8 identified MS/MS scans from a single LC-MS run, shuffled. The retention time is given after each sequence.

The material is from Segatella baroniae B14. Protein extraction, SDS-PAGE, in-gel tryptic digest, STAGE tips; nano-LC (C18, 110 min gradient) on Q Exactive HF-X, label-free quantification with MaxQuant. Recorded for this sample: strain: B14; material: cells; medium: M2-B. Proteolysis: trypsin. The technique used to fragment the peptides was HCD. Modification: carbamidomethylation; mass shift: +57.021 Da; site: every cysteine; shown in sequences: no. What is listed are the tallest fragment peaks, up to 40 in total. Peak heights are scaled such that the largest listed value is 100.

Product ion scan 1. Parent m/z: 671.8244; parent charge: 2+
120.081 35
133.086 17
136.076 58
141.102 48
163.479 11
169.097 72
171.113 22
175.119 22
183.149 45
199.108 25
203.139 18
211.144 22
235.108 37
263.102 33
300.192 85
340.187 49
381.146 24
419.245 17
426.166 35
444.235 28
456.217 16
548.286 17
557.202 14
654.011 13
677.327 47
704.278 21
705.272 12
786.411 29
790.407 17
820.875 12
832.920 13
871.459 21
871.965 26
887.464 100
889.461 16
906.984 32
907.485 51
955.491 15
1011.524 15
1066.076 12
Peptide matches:
* N[+0.9840]FYMFPIEPAI, probability 95%
Assigned peaks:
ion	m/z
immonium F	120.081
immonium Y	136.076
y(2)	203.139
a(2)	235.108
b(2)	263.102
y(3)	300.192
int PIE	340.187
b(3)	426.166
b(4)	557.202
b(5)	704.278
Elution time: 93.2 minutes

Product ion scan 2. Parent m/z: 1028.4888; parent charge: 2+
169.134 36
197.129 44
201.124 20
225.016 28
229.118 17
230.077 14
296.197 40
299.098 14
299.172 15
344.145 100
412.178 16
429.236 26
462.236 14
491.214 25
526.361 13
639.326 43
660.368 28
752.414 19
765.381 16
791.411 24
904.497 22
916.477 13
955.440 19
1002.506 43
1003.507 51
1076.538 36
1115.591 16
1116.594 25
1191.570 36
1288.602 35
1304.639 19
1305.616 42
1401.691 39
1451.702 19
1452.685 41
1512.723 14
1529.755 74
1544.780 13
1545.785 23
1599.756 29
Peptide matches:
* LDDIFFNN[+0.9840]GDLMTNNAIK, probability 99%
Assigned peaks:
ion	m/z
a(2)	201.124
b(2)	229.118
int NN[+0.9840]	230.077
int NAI	299.172
b(3)	344.145
int DDIF	491.214
y(6)	660.368
y(7)	791.411
y(8)	904.497
y(9)-NH3	1002.506
y(9)-NH3 iso1	1003.507
y(10)	1076.538
y(11)	1191.570
y(12)-NH3	1288.602
y(12)	1305.616
y(13)	1452.685
y(14)	1599.756
Elution time: 78.0 minutes

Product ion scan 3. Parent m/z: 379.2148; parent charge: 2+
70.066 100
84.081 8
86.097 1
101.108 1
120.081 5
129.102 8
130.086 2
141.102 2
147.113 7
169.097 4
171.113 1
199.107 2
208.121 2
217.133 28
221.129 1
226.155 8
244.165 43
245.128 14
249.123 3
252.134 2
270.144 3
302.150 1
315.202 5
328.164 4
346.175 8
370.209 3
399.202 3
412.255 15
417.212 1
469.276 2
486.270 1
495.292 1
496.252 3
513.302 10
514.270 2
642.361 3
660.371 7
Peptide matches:
* PFTPAPK, probability 99%
Assigned peaks:
ion	m/z
immonium P	70.066
immonium K-NH3	84.081
immonium K	101.108
immonium F	120.081
y(1)-H2O	129.102
y(1)-NH3	130.086
int PA-CO	141.102
y(1)	147.113
int PA	169.097
int TP-CO	171.113
int TP	199.107
a(2)	217.133
int FT-CO	221.129
y(2)-H2O	226.155
y(2)	244.165
b(2)	245.128
int FT	249.123
int TPA-H2O	252.134
int TPA	270.144
y(3)	315.202
b(3)-H2O	328.164
b(3)	346.175
prec-H2O++	370.209
y(4)	412.255
int FTPA	417.212
a(5)	486.270
y(5)-H2O	495.292
b(5)-H2O	496.252
y(5)	513.302
b(5)	514.270
y(6)-H2O	642.361
y(6)	660.371
Elution time: 58.0 minutes

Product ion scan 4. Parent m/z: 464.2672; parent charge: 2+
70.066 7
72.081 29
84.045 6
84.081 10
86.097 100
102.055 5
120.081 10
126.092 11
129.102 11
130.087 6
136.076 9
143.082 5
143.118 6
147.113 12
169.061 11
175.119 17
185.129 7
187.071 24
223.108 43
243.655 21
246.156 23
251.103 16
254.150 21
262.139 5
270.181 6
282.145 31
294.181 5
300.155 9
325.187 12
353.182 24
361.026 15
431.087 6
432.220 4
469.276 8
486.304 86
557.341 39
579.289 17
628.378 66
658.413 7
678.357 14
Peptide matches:
* EGIAAPTIR, probability 99%
Assigned peaks:
ion	m/z
immonium P	70.066
immonium E-H2O	84.045
immonium L/I	86.097
a(1)	102.055
int AA	143.082
b(2)-H2O	169.061
y(1)	175.119
int IA	185.129
b(2)	187.071
y(4)++	243.655
b(3)-H2O	282.145
b(3)	300.155
b(4)-H2O	353.182
y(4)-NH3	469.276
y(4)	486.304
y(5)	557.341
y(6)	628.378
Elution time: 47.1 minutes

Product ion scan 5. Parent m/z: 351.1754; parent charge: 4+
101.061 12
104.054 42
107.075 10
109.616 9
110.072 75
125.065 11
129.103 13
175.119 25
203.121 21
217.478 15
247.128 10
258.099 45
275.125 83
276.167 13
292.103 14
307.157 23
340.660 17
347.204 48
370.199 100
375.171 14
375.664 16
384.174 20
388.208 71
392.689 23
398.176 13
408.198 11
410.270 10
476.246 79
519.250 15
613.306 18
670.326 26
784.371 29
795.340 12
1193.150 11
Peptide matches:
* HHIMVNGHEATR, probability 99%
Assigned peaks:
ion	m/z
immonium M	104.054
immonium H	110.072
y(1)	175.119
a(2)	247.128
b(2)	275.125
y(2)	276.167
y(5)++	307.157
y(3)	347.204
b(3)-H2O	370.199
y(7)-NH3++	384.174
b(3)	388.208
y(7)++	392.689
int VNGH	408.198
y(4)	476.246
b(4)	519.250
y(5)	613.306
y(6)	670.326
y(7)	784.371
Elution time: 25.1 minutes

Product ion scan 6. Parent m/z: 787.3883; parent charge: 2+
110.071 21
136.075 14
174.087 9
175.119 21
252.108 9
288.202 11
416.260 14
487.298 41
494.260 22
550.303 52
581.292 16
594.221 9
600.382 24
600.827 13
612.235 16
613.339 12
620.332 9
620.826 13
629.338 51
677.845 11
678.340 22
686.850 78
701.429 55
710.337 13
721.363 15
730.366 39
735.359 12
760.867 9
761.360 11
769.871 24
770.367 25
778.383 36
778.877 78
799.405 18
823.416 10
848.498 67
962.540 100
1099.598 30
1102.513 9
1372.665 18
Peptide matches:
* NSN[+0.9840]GTHNFTIAQLR, probability 99%
Assigned peaks:
ion	m/z
immonium H	110.071
a(2)	174.087
y(1)	175.119
int HN	252.108
y(2)	288.202
y(3)	416.260
y(4)	487.298
y(9)++	550.303
b(6)-H2O	594.221
y(5)	600.382
y(10)++	600.827
b(6)	612.235
y(11)-H2O++	620.332
y(11)-NH3++	620.826
y(11)++	629.338
y(12)-H2O++	677.845
y(12)-NH3++	678.340
y(12)++	686.850
y(6)	701.429
y(13)-H2O++	721.363
y(13)++	730.366
prec-H2O++	778.383
prec-NH3++	778.877
y(7)	848.498
y(8)	962.540
y(9)	1099.598
Elution time: 55.0 minutes

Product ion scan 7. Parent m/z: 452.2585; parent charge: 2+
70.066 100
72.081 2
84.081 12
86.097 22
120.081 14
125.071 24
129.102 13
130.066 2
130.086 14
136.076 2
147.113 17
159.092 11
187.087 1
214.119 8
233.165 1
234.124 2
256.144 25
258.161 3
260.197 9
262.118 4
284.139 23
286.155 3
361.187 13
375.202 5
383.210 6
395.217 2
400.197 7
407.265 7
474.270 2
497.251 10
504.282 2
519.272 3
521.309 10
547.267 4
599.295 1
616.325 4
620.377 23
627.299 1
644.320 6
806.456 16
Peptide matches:
* PWVNFLK, probability 99%
Assigned peaks:
ion	m/z
immonium P	70.066
immonium V	72.081
immonium K-NH3	84.081
immonium L/I	86.097
immonium F	120.081
y(1)-H2O	129.102
y(1)-NH3	130.086
y(1)	147.113
immonium W	159.092
int VN	214.119
int NF-CO	234.124
a(2)	256.144
int WV-CO	258.161
y(2)	260.197
int NF	262.118
b(2)	284.139
int WV	286.155
int VNF	361.187
int NFL	375.202
b(3)	383.210
y(6)-NH3++	395.217
int WVN	400.197
y(3)	407.265
int VNFL	474.270
b(4)	497.251
y(4)-NH3	504.282
y(4)	521.309
int WVNF	547.267
a(5)	616.325
y(5)	620.377
b(5)-NH3	627.299
b(5)	644.320
y(6)	806.456
Elution time: 75.5 minutes

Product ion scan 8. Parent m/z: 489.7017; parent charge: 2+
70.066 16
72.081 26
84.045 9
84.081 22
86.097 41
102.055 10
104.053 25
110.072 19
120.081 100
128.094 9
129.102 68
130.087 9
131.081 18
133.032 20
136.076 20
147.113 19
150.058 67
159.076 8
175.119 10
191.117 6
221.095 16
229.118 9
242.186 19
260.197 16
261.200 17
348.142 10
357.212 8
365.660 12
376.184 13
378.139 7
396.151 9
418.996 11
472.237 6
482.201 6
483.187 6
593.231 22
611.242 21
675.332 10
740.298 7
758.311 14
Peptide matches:
* EEHSQFAM, probability 99%
Assigned peaks:
ion	m/z
immonium E-H2O	84.045
a(1)	102.055
immonium M	104.053
immonium H	110.072
immonium F	120.081
y(1)	150.058
y(2)	221.095
b(3)-H2O	378.139
b(3)	396.151
int EHSQ	482.201
b(4)	483.187
b(5)-H2O	593.231
b(5)	611.242
b(6)-H2O	740.298
b(6)	758.311
Elution time: 43.3 minutes